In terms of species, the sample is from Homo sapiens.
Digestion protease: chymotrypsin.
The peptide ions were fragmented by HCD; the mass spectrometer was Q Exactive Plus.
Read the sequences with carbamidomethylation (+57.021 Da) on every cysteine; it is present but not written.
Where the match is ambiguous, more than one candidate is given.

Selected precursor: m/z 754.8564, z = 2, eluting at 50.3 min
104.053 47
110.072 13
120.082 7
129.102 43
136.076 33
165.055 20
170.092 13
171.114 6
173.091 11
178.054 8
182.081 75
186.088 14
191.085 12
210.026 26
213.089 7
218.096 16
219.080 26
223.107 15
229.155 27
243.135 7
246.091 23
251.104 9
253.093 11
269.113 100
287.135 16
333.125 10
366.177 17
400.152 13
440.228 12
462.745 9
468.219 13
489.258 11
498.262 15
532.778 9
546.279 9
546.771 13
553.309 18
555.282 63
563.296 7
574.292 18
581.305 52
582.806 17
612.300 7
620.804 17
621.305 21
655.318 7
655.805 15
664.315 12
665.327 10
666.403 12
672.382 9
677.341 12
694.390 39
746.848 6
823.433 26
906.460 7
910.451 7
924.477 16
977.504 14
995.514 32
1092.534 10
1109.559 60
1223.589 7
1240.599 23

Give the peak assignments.
104.05 imm. M, 110.07 imm. H, 136.08 imm. Y, 173.09 internal TA, 182.08 y(1)+, 186.09 internal AN, 191.09 internal MS-CO, 218.10 internal NM-CO, 219.08 internal MS, 243.14 internal IE, 246.09 internal NM, 251.10 y(2)-H2O+, 253.09 internal DH, 269.11 y(2)+, 287.14 internal TAN, 333.13 internal NMS, 366.18 internal DHI, 400.15 y(3)+, 440.23 a(4)+, 462.75 b(8)++, 468.22 b(4)+, 489.26 b(9)-H2O++, 498.26 b(9)++, 546.28 b(10)-H2O++, 546.77 b(10)-NH3++, 553.31 a(5)+, 555.28 b(10)++, 563.30 b(5)-H2O+, 581.31 b(5)+, 620.80 b(11)++, 621.31 b(11)++ 13C, 655.32 b(12)-H2O++, 655.81 b(12)-NH3++, 664.32 b(12)++, 694.39 b(6)+, 823.43 b(7)+, 906.46 b(8)-H2O+, 924.48 b(8)+, 977.50 b(9)-H2O+, 995.51 b(9)+, 1092.53 b(10)-NH3+, 1109.56 b(10)+, 1240.60 b(11)+

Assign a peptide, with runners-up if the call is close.
SKDHIIETANMSY
How sure: 0.98